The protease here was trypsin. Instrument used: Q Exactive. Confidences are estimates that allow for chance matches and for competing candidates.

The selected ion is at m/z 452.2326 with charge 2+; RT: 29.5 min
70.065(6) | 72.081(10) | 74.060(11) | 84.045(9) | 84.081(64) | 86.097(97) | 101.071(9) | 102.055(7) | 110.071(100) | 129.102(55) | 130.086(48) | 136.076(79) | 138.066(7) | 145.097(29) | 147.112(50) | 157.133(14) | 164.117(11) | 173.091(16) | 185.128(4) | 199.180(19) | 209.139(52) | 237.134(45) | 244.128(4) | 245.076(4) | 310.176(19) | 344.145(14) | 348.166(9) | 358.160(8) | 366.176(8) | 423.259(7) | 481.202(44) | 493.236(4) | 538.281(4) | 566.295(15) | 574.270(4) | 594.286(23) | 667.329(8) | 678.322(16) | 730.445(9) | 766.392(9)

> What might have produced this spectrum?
{"HVEDLYK": 0.99}

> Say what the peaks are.
110.071 -> imm(H), 86.097 -> imm(L/I), 136.076 -> imm(Y), 84.081 -> imm(K-17), 129.102 -> y1-18, 209.139 -> a2, 147.112 -> y1, 130.086 -> y1-17, 237.134 -> b2, 481.202 -> b4, 594.286 -> b5, 310.176 -> y2, 566.295 -> a5, 344.145 -> int. VED, 72.081 -> imm(V), 348.166 -> b3-18, 84.045 -> imm(E-18), 766.392 -> y6, 366.176 -> b3, 667.329 -> y5, 358.160 -> int. EDL, 102.055 -> imm(E), 423.259 -> y3, 245.076 -> int. ED, 538.281 -> y4

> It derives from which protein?
CLIC2 (MEDL_67841, A0A8S3VMX2), residues 133 to 139.

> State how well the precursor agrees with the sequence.
The error is +1.0 ppm, given a calculated m/z of 452.2322.